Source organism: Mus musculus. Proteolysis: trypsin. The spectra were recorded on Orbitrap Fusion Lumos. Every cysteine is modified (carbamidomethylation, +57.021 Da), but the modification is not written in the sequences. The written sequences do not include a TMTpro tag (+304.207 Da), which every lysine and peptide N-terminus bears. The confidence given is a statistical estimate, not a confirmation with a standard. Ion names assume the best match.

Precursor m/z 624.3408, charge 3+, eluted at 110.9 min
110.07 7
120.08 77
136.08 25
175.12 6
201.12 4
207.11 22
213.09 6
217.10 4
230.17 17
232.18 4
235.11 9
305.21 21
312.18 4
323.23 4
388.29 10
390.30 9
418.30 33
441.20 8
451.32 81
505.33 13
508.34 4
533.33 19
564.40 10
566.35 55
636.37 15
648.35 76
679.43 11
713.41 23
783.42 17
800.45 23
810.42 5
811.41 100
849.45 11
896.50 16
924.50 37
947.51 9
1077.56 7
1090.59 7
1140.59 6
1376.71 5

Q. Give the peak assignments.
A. y(1) = 451.32, y(2) = 566.35, y(3) = 713.41, y(4) = 800.45, y(5) = 947.51, b(1) = 418.30, b(2) = 533.33, b(3) = 648.35, b(4) = 811.41, b(5) = 924.50, y(4)-NH3 = 783.42, b(7)-H2O = 1140.59, a(1) = 390.30, a(2) = 505.33, a(5) = 896.50, FS-CO internal = 207.11, FS-H2O internal = 217.10, FS internal = 235.11, immonium F = 120.08, immonium Y = 136.08, cleaved tag = 305.21

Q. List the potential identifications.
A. LN[Deamidated]DYIFSFDK [firm, 99%]

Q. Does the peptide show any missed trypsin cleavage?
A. No missed sites.

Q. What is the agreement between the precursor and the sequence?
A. The m/z should be 624.3409 in theory, so the error is -0.2 ppm.